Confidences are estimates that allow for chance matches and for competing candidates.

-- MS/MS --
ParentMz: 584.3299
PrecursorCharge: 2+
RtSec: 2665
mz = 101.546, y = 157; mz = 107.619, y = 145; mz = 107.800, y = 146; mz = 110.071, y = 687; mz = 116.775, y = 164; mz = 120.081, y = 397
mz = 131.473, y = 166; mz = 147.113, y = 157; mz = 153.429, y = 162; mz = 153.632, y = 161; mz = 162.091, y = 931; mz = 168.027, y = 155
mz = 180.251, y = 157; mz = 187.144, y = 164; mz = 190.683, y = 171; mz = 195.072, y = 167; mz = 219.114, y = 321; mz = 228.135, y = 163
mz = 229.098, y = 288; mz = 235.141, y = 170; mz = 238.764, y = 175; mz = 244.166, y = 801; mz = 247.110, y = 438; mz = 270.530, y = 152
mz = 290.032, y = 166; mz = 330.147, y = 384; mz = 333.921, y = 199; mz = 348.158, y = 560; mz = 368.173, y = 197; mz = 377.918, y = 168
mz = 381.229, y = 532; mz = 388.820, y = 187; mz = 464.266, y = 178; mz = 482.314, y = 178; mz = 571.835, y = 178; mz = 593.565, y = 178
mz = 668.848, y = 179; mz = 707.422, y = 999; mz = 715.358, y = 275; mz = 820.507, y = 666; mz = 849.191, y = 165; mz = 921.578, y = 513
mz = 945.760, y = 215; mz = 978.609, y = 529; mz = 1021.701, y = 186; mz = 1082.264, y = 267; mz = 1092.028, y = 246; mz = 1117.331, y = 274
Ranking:
  [+42.0106]-FGTINIVHPK, 99%
Mods: acetylation on the N-terminus; Theoretical neutral mass: 1166.6448 Da; Mass error: +0.4 ppm; Share of listed intensity explained: 53%; Backbone bonds with an ion: 6 of 9; Source protein: Phosphoserine aminotransferase (PSAT1, Q9Y617); Position in protein: 118-127; Protein's organism: Homo sapiens; Neutral mass: 1166.645 Da
Annotation: 147.11 y1, 244.17 y2, 381.23 y3, 707.42 y6, 820.51 y7, 247.11 b2, 348.16 b3, 229.10 b2-H2O, 330.15 b3-H2O, 162.09 a1, 219.11 a2, 228.14 int(IN), 464.27 int(NIVH), 110.07 imm. H, 120.08 imm. F

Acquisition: Species of origin: Homo sapiens. For digestion, trypsin was used. The method of fragmentation was HCD.